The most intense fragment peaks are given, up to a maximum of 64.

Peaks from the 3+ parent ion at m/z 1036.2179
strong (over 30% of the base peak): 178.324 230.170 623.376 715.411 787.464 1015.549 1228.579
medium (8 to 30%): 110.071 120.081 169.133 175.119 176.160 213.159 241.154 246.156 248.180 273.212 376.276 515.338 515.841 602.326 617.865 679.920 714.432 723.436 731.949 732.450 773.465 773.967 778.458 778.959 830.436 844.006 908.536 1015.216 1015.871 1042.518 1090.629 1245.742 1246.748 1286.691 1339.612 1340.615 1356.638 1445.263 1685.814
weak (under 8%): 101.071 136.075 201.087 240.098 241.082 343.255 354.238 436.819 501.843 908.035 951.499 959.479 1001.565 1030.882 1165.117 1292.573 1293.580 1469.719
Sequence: (tmt)-K(lac)K(tmt)LETDISQIQGEM(ox)EDIVQEAR - 0.60
Precursor neutral mass: 3105.632 Da
Fragment assignments: 101.07 = imm. Q; 175.12 = y1; 230.17 = tag ion; 246.16 = y2; 515.34 = b4++; 515.84 = b4++ 13C; 602.33 = y5; 623.38 = b6++; 679.92 = b7++; 714.43 = b8-H2O++; 715.41 = y6; 723.44 = b8++; 778.46 = b9-H2O++; 778.96 = b9-H2O++ 13C; 787.46 = b9++; 830.44 = y7; 844.01 = b10++; 908.04 = b11++; 908.54 = b11++ 13C; 959.48 = y8; 1042.52 = y9-CH4SO; 1228.58 = y11-CH4SO; 1245.74 = b6; 1246.75 = b6 13C; 1292.57 = y11; 1293.58 = y11 13C; 1356.64 = y12-CH4SO; 1469.72 = y13-CH4SO

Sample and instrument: Species: Mus musculus. Experimental condition: strain: C57BL/6J; material: quadriceps muscle; extract: TiO2 phosphopeptide enrichment (acetyl-lysine flow-through); sex: female; mixed groups: young, aged, aged + Corylin, pooled reference. The enzyme used for digestion was trypsin. Measured on Orbitrap Fusion Lumos.